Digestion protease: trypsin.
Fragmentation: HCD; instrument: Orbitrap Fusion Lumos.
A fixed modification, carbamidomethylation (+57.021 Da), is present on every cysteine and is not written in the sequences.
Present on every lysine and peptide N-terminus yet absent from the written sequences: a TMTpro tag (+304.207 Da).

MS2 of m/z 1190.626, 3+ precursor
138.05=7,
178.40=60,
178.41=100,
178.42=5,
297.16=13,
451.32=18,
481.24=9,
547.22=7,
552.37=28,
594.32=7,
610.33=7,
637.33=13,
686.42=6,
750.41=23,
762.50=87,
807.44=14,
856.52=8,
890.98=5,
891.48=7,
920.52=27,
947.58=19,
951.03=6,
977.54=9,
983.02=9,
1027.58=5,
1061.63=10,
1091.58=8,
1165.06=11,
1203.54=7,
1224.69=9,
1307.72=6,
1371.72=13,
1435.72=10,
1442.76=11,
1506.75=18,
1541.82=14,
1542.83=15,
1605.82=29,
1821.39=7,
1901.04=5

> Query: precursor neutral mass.
Evaluating 3 × (m/z − 1.00728) gives 3568.856 Da.

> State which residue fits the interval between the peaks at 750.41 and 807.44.
Gap: 57.03 | Match: glycine (G) | Residue mass: 57.02

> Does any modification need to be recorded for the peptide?
Yes, the following: oxidation on M1 and oxidation on M20.

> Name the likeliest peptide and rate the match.
- M[+15.9949]GQLGLGNQTDAVPSPAQIM[+15.9949]YNGQPITK	very high

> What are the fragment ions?
297.16: int. PAQ | 451.32: y1 | 481.24: int. PSPAQ | 552.37: y2 | 594.32: int. PSPAQI | 637.33: b3 | 686.42: b4-CH4SO | 750.41: b4 | 762.50: y4 | 807.44: b5 | 856.52: b6-CH4SO | 890.98: y13++ | 891.48: y13++ 13C | 920.52: b6 | 947.58: y6 | 951.03: y15-CH4SO++ | 977.54: b7 | 983.02: y15++ | 1027.58: b8-CH4SO | 1061.63: y7 | 1091.58: b8 | 1224.69: y8 | 1307.72: y9-CH4SO | 1371.72: y9 | 1435.72: b11 | 1442.76: b12-CH4SO | 1506.75: b12 | 1541.82: b13-CH4SO | 1542.83: b13-CH4SO 13C | 1605.82: b13 | 1901.04: y15-CH4SO

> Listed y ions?
y1, y2, y4, y6, y7, y8, y9, y13 and y15.